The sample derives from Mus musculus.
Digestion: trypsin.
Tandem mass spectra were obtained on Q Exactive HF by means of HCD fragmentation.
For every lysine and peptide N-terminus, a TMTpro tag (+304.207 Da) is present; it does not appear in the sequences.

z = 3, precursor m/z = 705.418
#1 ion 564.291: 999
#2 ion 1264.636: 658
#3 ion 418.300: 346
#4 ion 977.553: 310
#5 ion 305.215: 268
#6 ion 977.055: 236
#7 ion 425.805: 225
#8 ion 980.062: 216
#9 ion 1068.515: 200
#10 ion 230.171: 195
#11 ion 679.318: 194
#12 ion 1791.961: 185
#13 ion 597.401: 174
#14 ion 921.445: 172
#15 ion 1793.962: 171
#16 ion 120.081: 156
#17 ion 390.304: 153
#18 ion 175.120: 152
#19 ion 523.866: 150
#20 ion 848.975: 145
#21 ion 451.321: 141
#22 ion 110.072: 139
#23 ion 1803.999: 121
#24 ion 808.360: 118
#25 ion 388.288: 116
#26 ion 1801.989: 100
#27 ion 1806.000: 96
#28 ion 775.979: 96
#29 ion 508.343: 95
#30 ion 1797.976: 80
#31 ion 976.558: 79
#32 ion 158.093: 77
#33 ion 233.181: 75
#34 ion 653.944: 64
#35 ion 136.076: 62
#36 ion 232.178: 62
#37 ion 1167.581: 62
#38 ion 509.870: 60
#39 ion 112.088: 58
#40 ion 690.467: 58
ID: IKPVFIEDANFGR
Confidence in the match: 99%
Molecular formula: C86[13C]14H158N20[15N]4O25
Theoretical neutral mass: 2113.2181 Da
Matched intensity: 63%
Backbone bonds with an ion: 9 of 12
Taxon: Mus musculus
Measured neutral mass: 2113.232 Da
Order taken from the database: A9-G12
Marked peaks:
- imm(R-NH3), 112.088
- imm(F), 120.081
- y1-NH3, 158.093
- y1, 175.120
- whole tag, 305.215
- a1, 390.304
- b1, 418.300
- b2++, 425.805
- b4++, 523.866
- y5, 564.291
- b5++, 597.401
- b6++, 653.944
- y6, 679.318
- b8++, 775.979
- y7, 808.360
- y12++, 848.975
- y8, 921.445
- y9, 1068.515
- y10, 1167.581
- y11, 1264.636